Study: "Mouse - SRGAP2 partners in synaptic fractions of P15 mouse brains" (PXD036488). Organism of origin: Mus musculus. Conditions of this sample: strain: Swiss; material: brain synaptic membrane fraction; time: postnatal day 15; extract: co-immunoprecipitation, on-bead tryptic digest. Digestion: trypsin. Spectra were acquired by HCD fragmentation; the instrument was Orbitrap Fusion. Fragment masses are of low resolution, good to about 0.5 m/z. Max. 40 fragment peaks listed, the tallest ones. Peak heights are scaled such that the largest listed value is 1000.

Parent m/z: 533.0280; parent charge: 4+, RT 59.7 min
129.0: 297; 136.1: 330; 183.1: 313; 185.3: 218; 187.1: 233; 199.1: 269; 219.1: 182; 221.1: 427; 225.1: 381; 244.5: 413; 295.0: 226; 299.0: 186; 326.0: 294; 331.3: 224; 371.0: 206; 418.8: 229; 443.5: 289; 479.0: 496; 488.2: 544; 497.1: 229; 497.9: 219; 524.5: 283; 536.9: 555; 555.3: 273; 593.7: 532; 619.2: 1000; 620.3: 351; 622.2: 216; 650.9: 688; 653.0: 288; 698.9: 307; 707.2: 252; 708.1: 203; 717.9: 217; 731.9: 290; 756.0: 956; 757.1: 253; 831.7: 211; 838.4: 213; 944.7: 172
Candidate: RM[Oxidation]LAMPLDLDALSPEERR - 98%
Modified residues: oxidation on M2
Formula: C89H153N27O29S2
Monoisotopic mass: 2128.0769 Da
Backbone bonds with an ion: 8 of 17
Species: Mus musculus
Precursor neutral mass: 2128.083 Da
Assigned peaks: y2 = 331.3; y9++ = 536.9; y10++ = 593.7; y11++ = 650.9; y12++ = 707.2; y13++ = 756.0; b4 = 488.2; b4++ = 244.5; b5 = 619.2; b8 = 944.7; b11++ = 622.2; a1 = 129.0; b5 isotope = 620.3